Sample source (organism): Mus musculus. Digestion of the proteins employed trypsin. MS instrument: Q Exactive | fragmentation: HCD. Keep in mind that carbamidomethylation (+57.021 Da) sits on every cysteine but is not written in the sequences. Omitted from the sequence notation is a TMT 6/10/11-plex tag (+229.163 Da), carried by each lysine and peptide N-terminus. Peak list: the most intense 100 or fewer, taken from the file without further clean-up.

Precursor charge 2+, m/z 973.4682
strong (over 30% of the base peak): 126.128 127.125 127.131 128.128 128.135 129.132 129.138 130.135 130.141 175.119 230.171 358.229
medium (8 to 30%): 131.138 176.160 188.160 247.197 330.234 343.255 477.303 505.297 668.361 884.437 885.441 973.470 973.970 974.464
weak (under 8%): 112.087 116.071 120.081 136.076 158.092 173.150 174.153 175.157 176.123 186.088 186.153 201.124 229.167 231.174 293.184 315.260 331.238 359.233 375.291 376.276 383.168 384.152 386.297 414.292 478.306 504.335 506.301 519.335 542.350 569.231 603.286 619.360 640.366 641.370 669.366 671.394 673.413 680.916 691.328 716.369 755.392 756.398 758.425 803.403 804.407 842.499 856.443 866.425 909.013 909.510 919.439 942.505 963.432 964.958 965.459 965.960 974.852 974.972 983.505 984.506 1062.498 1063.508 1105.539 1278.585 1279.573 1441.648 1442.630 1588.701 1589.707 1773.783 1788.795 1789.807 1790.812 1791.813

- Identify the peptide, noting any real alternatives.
  QFYSEVCSLGQQDR
Confidence in the match: near certain, 99%
Other possibilities: n/a

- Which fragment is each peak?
  112.087	R-NH3 immonium
120.081	F immonium
126.128	reporter ion
127.125	reporter ion
127.131	reporter ion
128.128	reporter ion
128.135	reporter ion
129.132	reporter ion
129.138	reporter ion
130.135	reporter ion
130.141	reporter ion
131.138	reporter ion
136.076	Y immonium
158.092	y1-NH3
175.119	y1
176.123	y1 13C
230.171	tag ion
231.174	tag ion 13C
330.234	a1
331.238	a1 13C
358.229	b1
359.233	b1 13C
477.303	a2
478.306	a2 13C
505.297	b2
506.301	b2 13C
603.286	y5
640.366	a3
641.370	a3 13C
668.361	b3
669.366	b3 13C
716.369	y6
755.392	b4
756.398	b4 13C
803.403	y7
804.407	y7 13C
856.443	a5
866.425	b5-H2O
884.437	b5
885.441	b5 13C
963.432	y8
964.958	p-NH3^2
965.459	p-NH3^2 13C
965.960	p-NH3^2 13C2
973.470	p^2
973.970	p^2 13C
974.464	p^2 13C2
974.972	p^2 13C3
983.505	b6
984.506	b6 13C
1062.498	y9
1063.508	y9 13C
1278.585	y11
1441.648	y12
1588.701	y13
1589.707	y13 13C